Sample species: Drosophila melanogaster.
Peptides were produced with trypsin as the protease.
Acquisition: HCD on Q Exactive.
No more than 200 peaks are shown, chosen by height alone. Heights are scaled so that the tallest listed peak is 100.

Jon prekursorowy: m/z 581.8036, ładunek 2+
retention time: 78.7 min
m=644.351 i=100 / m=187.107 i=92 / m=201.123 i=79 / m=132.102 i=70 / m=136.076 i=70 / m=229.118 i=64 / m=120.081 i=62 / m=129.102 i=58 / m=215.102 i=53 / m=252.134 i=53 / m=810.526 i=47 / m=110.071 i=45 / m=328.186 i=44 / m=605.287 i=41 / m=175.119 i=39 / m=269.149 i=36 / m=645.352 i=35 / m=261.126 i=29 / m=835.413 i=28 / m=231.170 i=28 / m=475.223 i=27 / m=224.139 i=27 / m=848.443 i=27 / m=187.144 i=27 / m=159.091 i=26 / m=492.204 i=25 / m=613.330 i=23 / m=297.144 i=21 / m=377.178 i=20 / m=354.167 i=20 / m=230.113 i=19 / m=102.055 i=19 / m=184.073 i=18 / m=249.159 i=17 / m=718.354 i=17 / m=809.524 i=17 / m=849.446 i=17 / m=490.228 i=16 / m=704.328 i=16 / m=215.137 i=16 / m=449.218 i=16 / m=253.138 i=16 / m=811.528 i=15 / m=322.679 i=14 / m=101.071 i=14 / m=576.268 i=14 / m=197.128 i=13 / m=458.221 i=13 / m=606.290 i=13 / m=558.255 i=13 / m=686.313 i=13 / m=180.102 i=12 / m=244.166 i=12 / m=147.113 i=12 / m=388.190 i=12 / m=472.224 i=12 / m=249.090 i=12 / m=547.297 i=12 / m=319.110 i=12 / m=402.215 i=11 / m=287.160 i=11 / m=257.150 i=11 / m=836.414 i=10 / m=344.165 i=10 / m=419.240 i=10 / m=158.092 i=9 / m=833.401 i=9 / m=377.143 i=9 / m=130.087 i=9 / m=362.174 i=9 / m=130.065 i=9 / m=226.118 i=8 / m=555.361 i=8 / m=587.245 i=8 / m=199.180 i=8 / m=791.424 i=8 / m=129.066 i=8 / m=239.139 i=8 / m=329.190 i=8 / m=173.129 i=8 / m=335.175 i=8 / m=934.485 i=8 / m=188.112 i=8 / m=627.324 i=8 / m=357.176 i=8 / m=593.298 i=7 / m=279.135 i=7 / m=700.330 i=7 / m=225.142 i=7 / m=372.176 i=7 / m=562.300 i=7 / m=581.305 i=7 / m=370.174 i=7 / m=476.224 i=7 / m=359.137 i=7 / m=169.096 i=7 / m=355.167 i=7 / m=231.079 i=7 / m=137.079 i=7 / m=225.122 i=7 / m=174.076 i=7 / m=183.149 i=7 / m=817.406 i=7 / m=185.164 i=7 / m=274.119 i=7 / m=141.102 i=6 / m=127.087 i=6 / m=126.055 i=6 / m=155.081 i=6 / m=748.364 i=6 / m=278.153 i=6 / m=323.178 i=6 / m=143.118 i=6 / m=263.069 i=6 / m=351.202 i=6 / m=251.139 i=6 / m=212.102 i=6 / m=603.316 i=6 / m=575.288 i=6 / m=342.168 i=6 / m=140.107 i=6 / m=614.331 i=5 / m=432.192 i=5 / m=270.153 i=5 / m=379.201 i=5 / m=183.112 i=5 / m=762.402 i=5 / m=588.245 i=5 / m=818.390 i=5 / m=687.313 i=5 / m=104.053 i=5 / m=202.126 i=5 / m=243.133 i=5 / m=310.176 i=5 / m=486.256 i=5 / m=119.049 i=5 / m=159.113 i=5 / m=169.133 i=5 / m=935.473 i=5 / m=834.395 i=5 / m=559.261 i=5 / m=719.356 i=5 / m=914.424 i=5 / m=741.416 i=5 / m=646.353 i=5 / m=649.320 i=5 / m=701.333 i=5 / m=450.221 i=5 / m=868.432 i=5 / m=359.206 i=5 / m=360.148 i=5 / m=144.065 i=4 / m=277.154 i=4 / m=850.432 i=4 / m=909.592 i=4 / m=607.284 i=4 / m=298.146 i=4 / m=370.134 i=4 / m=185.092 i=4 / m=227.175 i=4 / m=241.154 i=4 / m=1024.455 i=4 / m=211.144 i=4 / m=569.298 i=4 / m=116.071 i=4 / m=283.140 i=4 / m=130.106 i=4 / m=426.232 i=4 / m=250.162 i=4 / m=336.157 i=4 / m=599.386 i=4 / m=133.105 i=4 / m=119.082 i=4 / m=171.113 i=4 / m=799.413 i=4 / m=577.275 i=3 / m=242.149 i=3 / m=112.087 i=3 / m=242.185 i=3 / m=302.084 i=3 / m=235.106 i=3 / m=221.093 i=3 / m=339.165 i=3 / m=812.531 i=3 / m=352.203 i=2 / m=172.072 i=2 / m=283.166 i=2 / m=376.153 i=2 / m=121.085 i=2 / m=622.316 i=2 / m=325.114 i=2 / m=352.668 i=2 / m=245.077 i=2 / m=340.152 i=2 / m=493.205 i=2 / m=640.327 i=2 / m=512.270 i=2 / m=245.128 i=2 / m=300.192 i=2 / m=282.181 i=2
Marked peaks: 104.053 [M immonium], 129.102 [y1-18], 130.087 [y1-17], 130.106 [y1-18 13C], 147.113 [y1], 159.091 [W immonium], 201.123 [a2], 202.126 [a2 13C], 229.118 [b2], 261.126 [y2-17], 278.153 [y2], 300.192 [a3], 310.176 [b3-18], 328.186 [b3], 329.190 [b3 13C], 335.175 [y3], 432.192 [y4-17], 449.218 [y4], 450.221 [y4 13C], 562.300 [y5], 817.406 [y7-18], 818.390 [y7-17], 835.413 [y7], 836.414 [y7 13C], 934.485 [y8]
Rank 1: DLVSWINGMK (prob. 90%)
Modifications: none | Formula: C52H83N13O15S | Bonds covered: 7 of 9 | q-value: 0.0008 | Protein match: Spectrin alpha chain (alpha-Spec, P13395) | Residues: 375-384